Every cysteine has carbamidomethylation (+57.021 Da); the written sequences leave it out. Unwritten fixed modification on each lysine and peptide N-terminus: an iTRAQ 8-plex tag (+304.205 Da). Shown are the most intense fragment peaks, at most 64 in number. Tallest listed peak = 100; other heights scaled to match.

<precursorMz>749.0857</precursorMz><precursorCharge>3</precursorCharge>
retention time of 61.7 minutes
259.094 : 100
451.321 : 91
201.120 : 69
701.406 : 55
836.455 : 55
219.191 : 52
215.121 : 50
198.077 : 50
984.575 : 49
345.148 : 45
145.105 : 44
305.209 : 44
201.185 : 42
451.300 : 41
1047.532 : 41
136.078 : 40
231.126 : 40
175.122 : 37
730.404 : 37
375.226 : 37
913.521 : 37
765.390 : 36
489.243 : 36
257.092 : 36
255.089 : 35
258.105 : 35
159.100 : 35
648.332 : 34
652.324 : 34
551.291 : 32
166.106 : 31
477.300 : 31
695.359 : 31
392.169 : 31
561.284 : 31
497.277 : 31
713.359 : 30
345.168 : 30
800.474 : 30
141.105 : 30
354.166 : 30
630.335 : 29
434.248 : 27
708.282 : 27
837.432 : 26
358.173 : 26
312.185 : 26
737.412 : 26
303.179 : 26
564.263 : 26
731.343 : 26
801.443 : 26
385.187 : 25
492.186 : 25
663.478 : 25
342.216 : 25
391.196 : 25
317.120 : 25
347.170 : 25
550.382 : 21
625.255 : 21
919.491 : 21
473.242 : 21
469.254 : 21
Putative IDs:
1) MN[Deamidated]TIAPNLTALVGELVGAR, 0.95
Elemental formula: C91[13C]7H169N26[15N]O30S; Bonds covered: 9 of 18; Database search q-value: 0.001; Measured neutral mass: 2244.235 Da
Interpreted peaks:
  175.122 y1+
  303.179 y3+
  701.406 y7+
  800.474 y8+
  984.575 y10+
  551.291 b2+
  652.324 b3+
  836.455 b5+
  1047.532 b7+

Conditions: The sample under study is from Arachis hypogaea. Conditions of this sample: run type: fraction series; material: shell; extract: high-pH reversed-phase peptide fraction; itraq channels: mixed treatment conditions. Protease: trypsin. Mass spectrometer: TripleTOF 5600.